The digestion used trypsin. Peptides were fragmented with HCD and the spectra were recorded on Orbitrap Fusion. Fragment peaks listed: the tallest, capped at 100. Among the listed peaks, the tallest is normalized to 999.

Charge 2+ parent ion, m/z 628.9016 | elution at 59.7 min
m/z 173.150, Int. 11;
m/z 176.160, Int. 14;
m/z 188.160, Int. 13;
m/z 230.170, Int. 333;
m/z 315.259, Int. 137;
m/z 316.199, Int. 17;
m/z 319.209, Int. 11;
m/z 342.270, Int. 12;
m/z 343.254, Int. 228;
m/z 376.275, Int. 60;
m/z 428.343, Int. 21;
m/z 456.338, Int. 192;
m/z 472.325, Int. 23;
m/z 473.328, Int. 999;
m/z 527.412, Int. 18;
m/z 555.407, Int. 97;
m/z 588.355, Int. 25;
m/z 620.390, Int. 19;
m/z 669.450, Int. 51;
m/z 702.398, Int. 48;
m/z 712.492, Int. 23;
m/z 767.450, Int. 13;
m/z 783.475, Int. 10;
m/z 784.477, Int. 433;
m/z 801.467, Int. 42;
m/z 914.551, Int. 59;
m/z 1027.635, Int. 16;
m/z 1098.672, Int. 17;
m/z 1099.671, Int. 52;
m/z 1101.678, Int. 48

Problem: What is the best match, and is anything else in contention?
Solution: [TMT6plex]-ILVNDPK[TMT6plex]
Conf.: 99%

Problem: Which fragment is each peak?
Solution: {"intact tag": 230.170, "a1": 315.259, "b1": 343.254, "y1": 376.275, "a2": 428.343, "b2": 456.338, "y2": 473.328, "a3": 527.412, "b3": 555.407, "y3": 588.355, "parent-NH3++": 620.390, "b4": 669.450, "y4": 702.398, "b5-NH3": 767.450, "b5": 784.477, "y5": 801.467, "y6": 914.551}